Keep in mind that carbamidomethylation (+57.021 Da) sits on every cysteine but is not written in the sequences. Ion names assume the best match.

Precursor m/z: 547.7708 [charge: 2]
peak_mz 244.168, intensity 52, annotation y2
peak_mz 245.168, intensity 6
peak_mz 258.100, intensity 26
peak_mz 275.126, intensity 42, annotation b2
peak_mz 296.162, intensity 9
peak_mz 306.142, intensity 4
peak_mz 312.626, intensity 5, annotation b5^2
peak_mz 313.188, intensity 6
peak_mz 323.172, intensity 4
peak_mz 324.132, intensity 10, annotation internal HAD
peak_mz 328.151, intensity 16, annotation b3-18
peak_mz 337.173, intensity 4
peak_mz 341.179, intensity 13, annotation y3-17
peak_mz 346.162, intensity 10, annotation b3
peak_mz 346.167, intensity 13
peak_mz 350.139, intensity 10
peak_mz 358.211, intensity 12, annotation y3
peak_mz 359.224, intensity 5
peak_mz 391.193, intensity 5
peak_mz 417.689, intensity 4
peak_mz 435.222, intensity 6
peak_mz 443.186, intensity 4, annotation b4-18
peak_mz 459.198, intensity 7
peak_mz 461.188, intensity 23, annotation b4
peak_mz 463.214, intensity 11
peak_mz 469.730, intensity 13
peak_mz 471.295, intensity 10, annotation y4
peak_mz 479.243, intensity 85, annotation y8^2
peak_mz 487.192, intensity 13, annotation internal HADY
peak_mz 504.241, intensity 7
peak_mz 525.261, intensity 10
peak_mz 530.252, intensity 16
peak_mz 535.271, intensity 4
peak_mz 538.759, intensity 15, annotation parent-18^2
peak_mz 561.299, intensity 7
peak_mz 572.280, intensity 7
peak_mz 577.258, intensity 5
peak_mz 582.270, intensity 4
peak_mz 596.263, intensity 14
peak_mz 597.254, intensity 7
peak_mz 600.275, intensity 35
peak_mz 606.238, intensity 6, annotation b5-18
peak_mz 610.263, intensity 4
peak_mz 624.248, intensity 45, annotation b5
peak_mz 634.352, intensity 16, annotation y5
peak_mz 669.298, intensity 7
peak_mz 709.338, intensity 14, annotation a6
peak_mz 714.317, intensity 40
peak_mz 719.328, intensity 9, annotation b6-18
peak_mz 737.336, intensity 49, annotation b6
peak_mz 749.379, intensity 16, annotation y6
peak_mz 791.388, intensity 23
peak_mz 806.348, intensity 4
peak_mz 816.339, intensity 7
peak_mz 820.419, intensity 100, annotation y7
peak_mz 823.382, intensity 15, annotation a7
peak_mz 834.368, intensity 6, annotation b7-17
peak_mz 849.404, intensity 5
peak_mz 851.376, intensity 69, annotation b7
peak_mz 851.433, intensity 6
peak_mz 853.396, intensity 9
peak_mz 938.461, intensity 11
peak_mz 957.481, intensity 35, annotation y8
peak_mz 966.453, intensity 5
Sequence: HHADYLNPK (99%)
Modifications: none
Calculated mass: 1093.5305 Da
Precursor mass error: -3.1 ppm
Intensity explained: 65%
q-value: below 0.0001
Precursor neutral mass: 1093.527 Da
Order not fixed by the main ion series: P8-K9
Further peaks fit a co-eluting peptide: ASFTEEKER, charge 2, m/z 548.77; its peaks: b3 = 306.142 | y4 = 561.299 | y6 = 791.388 | y7 = 938.461

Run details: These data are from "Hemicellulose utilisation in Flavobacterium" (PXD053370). In terms of species, the sample is from Flavobacterium sp. F52. The proteins had been digested by trypsin. The experiment used Orbitrap Fusion as its mass spectrometer.